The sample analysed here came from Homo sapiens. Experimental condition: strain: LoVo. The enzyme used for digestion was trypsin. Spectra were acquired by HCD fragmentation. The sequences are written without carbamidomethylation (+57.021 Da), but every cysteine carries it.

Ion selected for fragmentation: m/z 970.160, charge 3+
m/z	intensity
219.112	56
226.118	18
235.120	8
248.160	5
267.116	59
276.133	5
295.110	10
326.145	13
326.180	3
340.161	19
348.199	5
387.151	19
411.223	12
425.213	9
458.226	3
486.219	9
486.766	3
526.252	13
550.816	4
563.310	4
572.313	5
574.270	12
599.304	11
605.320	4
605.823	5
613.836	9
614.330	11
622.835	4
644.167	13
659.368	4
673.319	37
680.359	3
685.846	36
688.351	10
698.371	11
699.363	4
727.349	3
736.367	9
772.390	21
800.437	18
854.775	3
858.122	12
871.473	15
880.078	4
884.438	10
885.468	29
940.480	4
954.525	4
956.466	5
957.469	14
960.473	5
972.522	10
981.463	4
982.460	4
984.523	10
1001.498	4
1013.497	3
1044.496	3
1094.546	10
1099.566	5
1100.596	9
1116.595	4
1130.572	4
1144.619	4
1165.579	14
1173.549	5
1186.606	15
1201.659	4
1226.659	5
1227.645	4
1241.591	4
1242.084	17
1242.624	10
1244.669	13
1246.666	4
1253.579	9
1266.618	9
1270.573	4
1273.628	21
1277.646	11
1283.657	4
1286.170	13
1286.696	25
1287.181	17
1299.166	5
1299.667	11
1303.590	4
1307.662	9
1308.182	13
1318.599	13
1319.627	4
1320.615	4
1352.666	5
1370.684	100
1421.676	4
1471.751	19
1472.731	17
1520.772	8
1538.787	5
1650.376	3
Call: YMPQNPHIIATK(+43.01)TPSSDVLVFDYTK (0.98)
Formula: C132H202N32O40S
Calculated monoisotopic mass: 2907.4477 Da
From protein: Histone-binding protein RBBP7 (RBBP7, Q16576)
Species: Homo sapiens
Order not fixed by the main ion series: Y1-M2, P3-I8, T24-K25
Fragment matches: 226.12 -> internal-PQ; 235.12 -> internal-PH; 248.16 -> y2; 267.12 -> a2; 295.11 -> b2; 340.16 -> internal-PQN; 387.15 -> internal-PSSD; 411.22 -> y3; 486.22 -> internal-PSSDV; 526.25 -> y4; 574.27 -> internal-PQNPH; 599.30 -> internal-PSSDVL; 673.32 -> y5; 685.85 -> y12++; 736.37 -> y13++; 772.39 -> y6; 885.47 -> y7; 981.46 -> b8; 982.46 -> b8 13C; 984.52 -> y8; 1094.55 -> b9; 1099.57 -> y9; 1165.58 -> b10; 1186.61 -> y10; 1266.62 -> b11; 1273.63 -> y11; 1299.17 -> y23-NH3++; 1299.67 -> y23-NH3++ 13C; 1307.66 -> y23++; 1352.67 -> y12-H2O; 1370.68 -> y12; 1471.75 -> y13; 1520.77 -> b13-H2O; 1538.79 -> b13